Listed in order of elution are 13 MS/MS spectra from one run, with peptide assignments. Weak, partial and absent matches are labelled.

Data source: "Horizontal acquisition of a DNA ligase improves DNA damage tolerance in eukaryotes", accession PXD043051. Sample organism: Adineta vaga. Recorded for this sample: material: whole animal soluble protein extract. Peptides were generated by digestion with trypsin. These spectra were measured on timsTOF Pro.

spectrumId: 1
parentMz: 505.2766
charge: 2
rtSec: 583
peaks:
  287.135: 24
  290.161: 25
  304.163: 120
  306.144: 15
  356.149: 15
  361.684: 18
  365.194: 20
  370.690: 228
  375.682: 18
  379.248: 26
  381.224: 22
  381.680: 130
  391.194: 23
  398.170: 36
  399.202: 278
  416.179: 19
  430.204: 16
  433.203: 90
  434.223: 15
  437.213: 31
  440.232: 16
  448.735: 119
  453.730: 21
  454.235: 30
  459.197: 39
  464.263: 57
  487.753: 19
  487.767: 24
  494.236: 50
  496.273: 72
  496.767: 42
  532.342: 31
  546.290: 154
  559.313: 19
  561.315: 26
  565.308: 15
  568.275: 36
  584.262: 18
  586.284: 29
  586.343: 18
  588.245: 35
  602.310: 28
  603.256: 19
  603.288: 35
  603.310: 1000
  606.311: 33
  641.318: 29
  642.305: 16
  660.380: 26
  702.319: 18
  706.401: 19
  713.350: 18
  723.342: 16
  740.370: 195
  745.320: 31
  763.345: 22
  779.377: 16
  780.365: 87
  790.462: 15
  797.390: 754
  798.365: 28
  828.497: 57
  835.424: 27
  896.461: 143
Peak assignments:
mz,ion
304.163,y2
433.203,y3
546.290,y4
603.310,y5
740.370,y6
370.690,y6++
797.390,y7
399.202,y7++
896.461,y8
448.735,y8++
464.263,b5
835.424,b8
287.135,y2-NH3
416.179,y3-NH3
586.284,y5-NH3
723.342,y6-NH3
361.684,y6-H2O++
779.377,y7-H2O
780.365,y7-NH3
496.273,precursor-H2O++
496.767,precursor-NH3++
365.194,GHGI internal
437.213,HGIE internal
Proposed peptide: LVGHGIEER (99%)

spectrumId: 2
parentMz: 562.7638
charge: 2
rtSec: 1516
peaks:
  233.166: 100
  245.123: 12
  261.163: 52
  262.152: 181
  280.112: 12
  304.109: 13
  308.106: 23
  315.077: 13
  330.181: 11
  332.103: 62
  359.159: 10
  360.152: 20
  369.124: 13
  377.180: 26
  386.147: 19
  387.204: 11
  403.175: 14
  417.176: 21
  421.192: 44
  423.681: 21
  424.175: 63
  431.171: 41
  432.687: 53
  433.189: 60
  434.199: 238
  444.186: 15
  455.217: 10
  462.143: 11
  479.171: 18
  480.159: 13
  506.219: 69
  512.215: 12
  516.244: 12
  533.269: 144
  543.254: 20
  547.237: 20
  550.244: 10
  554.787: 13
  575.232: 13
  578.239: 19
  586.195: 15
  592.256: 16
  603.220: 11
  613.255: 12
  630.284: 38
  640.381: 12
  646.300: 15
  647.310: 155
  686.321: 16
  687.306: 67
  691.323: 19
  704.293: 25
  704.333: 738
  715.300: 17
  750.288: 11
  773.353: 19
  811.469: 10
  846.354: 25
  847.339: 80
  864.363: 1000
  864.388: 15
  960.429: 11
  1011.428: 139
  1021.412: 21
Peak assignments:
mz,ion
262.152,y2
377.180,y3
434.199,y4
533.269,y5
647.310,y6
704.333,y7
864.363,y8
432.687,y8++
1011.428,y9
506.219,y9++
261.163,b2
421.192,b3
592.256,b5
691.323,b6
245.123,y2-NH3
360.152,y3-NH3
417.176,y4-NH3
516.244,y5-NH3
630.284,y6-NH3
686.321,y7-H2O
687.306,y7-NH3
847.339,y8-NH3
423.681,y8-H2O++
424.175,y8-NH3++
403.175,b3-H2O
575.232,b5-NH3
846.354,b8-NH3
233.166,a2
280.112,FC[+57.0215]-CO internal
308.106,FC[+57.0215] internal
332.103,C[+57.0215]GN internal
359.159,VGDS internal
431.171,C[+57.0215]GNV internal
479.171,FC[+57.0215]GN internal
Proposed peptide: LFC[+57.0215]GNVGDSR (99%)

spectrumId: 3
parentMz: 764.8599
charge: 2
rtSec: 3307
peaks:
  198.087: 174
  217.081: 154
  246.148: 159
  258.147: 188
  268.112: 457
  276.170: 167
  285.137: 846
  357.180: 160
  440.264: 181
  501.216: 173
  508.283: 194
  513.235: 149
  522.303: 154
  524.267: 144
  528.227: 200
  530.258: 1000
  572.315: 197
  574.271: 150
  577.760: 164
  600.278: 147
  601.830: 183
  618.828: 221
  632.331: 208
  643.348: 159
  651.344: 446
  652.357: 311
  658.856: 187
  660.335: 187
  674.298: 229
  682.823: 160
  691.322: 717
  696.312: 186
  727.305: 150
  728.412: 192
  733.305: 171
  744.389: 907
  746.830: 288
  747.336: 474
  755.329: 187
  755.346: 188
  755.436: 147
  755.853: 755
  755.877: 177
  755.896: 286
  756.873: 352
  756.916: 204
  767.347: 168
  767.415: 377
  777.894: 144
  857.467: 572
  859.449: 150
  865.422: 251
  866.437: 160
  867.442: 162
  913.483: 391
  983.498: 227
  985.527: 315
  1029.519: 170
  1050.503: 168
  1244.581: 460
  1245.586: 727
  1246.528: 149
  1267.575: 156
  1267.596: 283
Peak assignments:
mz,ion
522.303,y4
651.344,y5
913.483,y7
1244.581,y10
691.322,y11++
285.137,b2
501.216,b4
1267.575,b10
682.823,y11-NH3++
755.853,precursor-H2O++
Proposed peptide: FHSEDYVEFLSR (99%)

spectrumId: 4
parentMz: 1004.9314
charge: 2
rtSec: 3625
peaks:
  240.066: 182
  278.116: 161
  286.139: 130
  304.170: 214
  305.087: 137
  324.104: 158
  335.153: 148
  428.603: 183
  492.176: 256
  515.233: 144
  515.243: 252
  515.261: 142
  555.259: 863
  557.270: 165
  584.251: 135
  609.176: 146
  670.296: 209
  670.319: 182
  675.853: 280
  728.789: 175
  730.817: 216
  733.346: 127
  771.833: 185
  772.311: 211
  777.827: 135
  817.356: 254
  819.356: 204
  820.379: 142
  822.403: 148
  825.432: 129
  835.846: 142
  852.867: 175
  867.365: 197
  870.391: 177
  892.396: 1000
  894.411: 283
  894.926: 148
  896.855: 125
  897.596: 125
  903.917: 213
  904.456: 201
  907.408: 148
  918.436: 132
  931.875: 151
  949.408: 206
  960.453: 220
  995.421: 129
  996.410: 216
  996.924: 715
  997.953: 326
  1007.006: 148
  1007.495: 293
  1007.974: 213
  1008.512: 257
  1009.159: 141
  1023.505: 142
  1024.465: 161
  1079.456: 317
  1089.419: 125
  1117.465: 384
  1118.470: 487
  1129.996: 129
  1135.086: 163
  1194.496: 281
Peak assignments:
mz,ion
555.259,y4
670.296,y5
817.356,y6
1117.465,y9
515.233,b4
892.396,b7
949.408,b8
931.875,b15++
996.410,precursor-NH3++
1118.470,y9 13C
Proposed peptide: GRWDYVDGENFDNYMK (90%)

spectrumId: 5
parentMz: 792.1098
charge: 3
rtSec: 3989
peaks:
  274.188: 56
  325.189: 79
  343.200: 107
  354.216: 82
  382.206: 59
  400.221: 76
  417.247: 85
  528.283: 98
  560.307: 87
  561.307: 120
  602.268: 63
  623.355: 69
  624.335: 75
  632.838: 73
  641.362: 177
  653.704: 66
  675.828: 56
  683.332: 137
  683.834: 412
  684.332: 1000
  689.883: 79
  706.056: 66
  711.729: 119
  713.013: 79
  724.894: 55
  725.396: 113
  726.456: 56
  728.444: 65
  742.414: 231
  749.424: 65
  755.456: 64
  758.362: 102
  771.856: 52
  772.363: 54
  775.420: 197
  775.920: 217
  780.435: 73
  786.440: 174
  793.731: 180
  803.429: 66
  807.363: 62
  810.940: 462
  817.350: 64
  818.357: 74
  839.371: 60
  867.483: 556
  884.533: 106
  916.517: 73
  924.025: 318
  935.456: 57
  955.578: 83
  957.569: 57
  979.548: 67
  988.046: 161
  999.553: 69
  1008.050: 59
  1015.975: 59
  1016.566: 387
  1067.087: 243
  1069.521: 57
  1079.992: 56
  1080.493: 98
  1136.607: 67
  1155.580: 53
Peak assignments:
mz,ion
274.188,y2
742.414,y6
999.553,y8
1136.607,y9
632.838,y10++
724.894,y12++
775.420,y13++
810.940,y14++
867.483,y15++
924.025,y16++
988.046,y17++
1016.566,y18++
1067.087,y19++
711.729,y19+++
749.424,y20+++
343.200,b4
400.221,b5
528.283,b6
641.362,b7
725.396,y6-NH3
1008.050,y18-NH3++
325.189,b4-H2O
382.206,b5-H2O
623.355,b7-H2O
624.335,b7-NH3
979.548,b11-H2O
786.440,precursor-NH3+++
775.920,y13++ 13C
Proposed peptide: AGLTGQLLATAIQHEKPELEVR (99%)

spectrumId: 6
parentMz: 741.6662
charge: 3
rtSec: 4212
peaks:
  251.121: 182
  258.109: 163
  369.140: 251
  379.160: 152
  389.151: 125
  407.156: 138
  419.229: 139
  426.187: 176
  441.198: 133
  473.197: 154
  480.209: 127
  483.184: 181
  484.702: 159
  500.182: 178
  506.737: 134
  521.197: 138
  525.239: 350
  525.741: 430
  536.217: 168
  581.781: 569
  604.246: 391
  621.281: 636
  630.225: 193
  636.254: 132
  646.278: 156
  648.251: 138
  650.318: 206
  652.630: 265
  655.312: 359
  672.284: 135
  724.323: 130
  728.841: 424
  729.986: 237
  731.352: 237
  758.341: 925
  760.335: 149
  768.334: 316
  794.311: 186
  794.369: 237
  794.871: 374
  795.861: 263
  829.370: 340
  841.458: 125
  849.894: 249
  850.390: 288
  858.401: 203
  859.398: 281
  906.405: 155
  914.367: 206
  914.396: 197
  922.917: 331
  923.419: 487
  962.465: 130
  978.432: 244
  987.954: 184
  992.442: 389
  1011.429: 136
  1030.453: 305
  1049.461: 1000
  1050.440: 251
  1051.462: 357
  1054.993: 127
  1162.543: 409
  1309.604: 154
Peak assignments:
mz,ion
621.281,y5
758.341,y6
829.370,y7
992.442,y8
1049.461,y9
525.239,y9++
1162.543,y10
581.781,y10++
1309.604,y11
655.312,y11++
728.841,y12++
794.369,y13++
858.401,y14++
922.917,y15++
1030.453,y17++
379.160,b3
636.254,b5
914.367,b7
923.419,b15++
604.246,y5-NH3
849.894,y14-NH3++
978.432,y16-NH3++
914.396,b15-H2O++
258.109,QE internal
389.151,EQM internal
426.187,MFF internal
473.197,SQEQ internal
536.217,EQMF internal
525.741,y9++ 13C
794.871,y13++ 13C
850.390,y14-NH3++ 13C
Proposed peptide: YSQEQMFFIGYAHGWC[+57.0215]AK (99%)

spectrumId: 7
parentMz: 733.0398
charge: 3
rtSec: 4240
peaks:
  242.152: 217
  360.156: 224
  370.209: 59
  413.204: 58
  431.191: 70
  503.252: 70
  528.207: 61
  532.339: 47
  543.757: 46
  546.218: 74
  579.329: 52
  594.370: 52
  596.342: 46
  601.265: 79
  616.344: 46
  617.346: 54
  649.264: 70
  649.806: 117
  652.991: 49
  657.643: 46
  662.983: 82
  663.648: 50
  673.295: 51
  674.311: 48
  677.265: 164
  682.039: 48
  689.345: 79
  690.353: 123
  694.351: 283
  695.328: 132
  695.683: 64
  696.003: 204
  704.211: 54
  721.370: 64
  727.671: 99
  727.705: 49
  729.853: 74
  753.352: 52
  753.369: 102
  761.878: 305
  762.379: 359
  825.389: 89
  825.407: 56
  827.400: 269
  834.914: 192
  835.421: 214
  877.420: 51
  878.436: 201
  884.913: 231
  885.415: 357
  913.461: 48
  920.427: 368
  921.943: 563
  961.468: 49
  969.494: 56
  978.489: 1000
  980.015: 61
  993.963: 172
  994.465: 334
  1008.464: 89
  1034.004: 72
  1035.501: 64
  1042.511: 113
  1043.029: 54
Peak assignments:
mz,ion
503.252,y5
616.344,y6
877.420,y8
1008.464,y9
673.295,y12++
729.853,y13++
834.914,y15++
878.436,y16++
921.943,y17++
978.489,y18++
1042.511,y19++
242.152,b2
969.494,y18-H2O++
1034.004,y19-NH3++
835.421,y15++ 13C
Proposed peptide: IQLSSPILHAEMTC[+57.0215]LEAAGR (99%)

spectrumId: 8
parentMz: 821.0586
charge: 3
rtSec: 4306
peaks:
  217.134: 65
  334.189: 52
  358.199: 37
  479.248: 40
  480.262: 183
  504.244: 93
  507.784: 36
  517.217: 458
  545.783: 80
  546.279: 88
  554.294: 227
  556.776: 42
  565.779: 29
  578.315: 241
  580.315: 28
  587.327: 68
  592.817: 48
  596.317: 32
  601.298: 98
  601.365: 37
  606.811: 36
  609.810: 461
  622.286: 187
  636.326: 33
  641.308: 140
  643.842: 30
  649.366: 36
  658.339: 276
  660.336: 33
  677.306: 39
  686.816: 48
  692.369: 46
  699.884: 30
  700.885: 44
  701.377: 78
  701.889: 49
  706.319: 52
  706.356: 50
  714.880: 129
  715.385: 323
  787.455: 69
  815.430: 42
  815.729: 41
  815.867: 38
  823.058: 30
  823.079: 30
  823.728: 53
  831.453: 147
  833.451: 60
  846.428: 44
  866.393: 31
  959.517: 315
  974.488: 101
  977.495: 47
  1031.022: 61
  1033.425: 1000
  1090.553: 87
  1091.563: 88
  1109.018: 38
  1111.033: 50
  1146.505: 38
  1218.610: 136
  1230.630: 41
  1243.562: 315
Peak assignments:
mz,ion
504.244,y4
706.319,y6
1033.425,y9
517.217,y9++
1146.505,y10
1243.562,y11
622.286,y11++
815.867,y14++
1109.018,y20++
479.248,b4
578.315,b5
831.453,b8
959.517,b9
480.262,b9++
1090.553,b10
545.783,b10++
1218.610,b11
609.810,b11++
658.339,b12++
714.880,b13++
677.306,y12-H2O++
601.298,b11-NH3++
706.356,b13-NH3++
217.134,a2
334.189,PHV internal
587.327,PHVPGV internal
641.308,PGVQMQ internal
1091.563,b10 13C
Proposed peptide: MLPHVPGVQMQPIPDDAMDVDR (99%)

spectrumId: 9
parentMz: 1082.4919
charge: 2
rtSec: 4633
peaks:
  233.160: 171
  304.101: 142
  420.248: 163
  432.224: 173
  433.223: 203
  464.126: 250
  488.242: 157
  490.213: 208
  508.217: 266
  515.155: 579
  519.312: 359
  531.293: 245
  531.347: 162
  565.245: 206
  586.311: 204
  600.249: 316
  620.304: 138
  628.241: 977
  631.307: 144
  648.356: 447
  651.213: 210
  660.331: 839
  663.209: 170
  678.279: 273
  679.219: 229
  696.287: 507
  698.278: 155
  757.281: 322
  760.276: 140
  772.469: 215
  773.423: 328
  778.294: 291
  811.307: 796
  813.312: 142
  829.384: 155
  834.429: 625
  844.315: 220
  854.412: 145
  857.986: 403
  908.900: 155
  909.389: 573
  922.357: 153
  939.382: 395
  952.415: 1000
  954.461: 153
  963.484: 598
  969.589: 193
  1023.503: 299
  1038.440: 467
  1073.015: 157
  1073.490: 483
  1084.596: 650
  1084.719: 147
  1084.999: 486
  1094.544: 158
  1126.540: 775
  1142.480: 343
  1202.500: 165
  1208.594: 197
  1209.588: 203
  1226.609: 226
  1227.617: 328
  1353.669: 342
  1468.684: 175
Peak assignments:
mz,ion
1353.669,y12
1468.684,y13
908.900,y16++
952.415,y17++
508.217,b4
565.245,b5
696.287,b6
811.307,b7
939.382,b9
1208.594,y10-NH3
490.213,b4-H2O
678.279,b6-H2O
1073.490,precursor-H2O++
464.126,C[+57.0215]GMD internal
1209.588,y10-NH3 13C
Proposed peptide: LFSC[+57.0215]GMDGAIYEWEVATSK (90%)

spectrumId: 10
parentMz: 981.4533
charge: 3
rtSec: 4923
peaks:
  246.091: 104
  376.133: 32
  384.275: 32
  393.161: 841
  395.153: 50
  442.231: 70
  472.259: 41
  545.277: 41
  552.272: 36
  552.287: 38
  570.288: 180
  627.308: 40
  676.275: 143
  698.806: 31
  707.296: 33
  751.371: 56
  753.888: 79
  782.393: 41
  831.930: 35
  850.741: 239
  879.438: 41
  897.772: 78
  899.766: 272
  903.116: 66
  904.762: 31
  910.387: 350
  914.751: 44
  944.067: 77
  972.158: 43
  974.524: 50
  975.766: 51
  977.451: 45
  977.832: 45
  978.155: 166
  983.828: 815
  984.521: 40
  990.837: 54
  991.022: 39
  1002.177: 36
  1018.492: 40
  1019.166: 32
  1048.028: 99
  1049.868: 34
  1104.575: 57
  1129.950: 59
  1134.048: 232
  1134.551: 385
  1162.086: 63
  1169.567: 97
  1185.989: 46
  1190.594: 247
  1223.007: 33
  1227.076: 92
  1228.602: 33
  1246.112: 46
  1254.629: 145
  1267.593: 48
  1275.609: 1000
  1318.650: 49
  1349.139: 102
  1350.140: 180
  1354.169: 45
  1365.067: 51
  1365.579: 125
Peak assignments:
mz,ion
751.371,y6
1134.048,y19++
1169.567,y20++
1227.076,y21++
1275.609,y22++
850.741,y22+++
1349.139,y23++
899.766,y23+++
246.091,b2
393.161,b3
676.275,b6
376.133,b3-NH3
1134.551,y19++ 13C
Proposed peptide: NMFPDAPYFARPGQINAWDNEDFVK (90%)

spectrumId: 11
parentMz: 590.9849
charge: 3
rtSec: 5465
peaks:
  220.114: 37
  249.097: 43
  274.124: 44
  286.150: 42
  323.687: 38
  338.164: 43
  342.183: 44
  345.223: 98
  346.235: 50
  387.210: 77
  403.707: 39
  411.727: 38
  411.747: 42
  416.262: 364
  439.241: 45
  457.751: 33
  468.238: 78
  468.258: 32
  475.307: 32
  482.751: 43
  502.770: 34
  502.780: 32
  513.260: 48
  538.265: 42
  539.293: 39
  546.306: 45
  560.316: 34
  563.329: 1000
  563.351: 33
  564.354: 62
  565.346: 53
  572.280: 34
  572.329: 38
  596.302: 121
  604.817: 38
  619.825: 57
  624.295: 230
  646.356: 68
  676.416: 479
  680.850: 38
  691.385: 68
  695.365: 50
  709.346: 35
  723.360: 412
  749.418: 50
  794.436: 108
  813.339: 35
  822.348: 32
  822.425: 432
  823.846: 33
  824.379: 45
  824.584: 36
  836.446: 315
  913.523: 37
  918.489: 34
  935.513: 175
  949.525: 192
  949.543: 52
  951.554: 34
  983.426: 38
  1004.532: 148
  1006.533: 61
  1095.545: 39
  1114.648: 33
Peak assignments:
mz,ion
345.223,y3
416.262,y4
563.329,y5
676.416,y6
836.446,y7
949.525,y8
624.295,b5
723.360,b6
822.425,b7
935.513,b8
468.258,b8++
1095.545,b9
604.817,b10++
546.306,y5-NH3
918.489,b8-NH3
596.302,b10-NH3++
695.365,a6
794.436,a7
274.124,LC[+57.0215] internal
Proposed peptide: MNLHQVVLC[+57.0215]LFALGR (70%); alternatively MNLHQVVLC[+57.0215]IFALGR (30%)

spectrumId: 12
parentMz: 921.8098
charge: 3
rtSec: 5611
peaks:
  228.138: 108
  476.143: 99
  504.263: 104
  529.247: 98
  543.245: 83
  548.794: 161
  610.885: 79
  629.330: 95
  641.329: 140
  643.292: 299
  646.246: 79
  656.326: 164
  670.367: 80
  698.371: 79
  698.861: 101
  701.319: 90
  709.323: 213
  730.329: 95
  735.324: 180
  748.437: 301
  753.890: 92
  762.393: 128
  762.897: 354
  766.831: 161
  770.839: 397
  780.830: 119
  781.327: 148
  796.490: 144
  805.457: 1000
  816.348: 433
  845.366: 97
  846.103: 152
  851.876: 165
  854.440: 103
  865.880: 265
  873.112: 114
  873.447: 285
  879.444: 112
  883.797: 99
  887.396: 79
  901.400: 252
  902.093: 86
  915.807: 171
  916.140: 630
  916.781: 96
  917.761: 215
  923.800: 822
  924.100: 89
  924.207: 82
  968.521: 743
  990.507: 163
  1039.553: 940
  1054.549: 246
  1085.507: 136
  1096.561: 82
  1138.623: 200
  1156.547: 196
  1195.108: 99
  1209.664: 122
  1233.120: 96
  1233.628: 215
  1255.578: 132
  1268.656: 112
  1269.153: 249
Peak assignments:
mz,ion
504.263,y4
641.329,y5
854.440,y7
1039.553,y9
1096.561,y10
548.794,y10++
698.371,y13++
762.393,y14++
990.507,y18++
1054.549,y19++
1233.120,y22++
1268.656,y23++
846.103,y23+++
883.797,y24+++
228.138,b2
543.245,b5
656.326,b6
1195.108,b22++
753.890,y14-NH3++
915.807,precursor-H2O+++
916.140,precursor-NH3+++
1233.628,y22++ 13C
1269.153,y23++ 13C
Proposed peptide: NLADEIKDLIDQLGEGGKNVHELDK (75%); alternatively NLADEIKDLIDQLGEGGKNVHDLEK (25%)

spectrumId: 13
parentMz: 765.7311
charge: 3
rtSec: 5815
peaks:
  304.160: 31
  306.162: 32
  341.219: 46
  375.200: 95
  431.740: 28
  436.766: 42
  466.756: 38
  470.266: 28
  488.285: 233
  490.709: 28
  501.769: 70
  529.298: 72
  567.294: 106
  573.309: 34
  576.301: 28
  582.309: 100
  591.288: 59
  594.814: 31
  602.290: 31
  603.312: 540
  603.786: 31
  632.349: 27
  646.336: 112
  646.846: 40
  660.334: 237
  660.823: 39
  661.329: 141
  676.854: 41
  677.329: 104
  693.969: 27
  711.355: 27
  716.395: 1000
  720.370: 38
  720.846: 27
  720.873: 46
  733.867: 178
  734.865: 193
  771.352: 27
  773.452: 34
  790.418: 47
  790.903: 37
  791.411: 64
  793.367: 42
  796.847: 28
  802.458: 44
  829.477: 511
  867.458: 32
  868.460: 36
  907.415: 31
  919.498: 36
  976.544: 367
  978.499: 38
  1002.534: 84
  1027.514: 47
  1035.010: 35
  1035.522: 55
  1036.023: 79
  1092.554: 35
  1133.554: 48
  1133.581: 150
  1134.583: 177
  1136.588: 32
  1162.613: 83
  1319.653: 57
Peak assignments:
mz,ion
304.160,y2
375.200,y3
488.285,y4
603.312,y5
716.395,y6
829.477,y7
976.544,y8
1162.613,y9
1035.010,y18++
341.219,b3
632.349,b6
802.458,b8
1002.534,b10
501.769,b10++
1133.581,b11
567.294,b11++
1319.653,b12
660.334,b12++
733.867,b13++
790.418,b14++
470.266,y4-H2O
573.309,y9-NH3++
591.288,PGHGIE internal
1134.583,b11 13C
Proposed peptide: LLNPGHGIEAMWFLLDIAER (90%)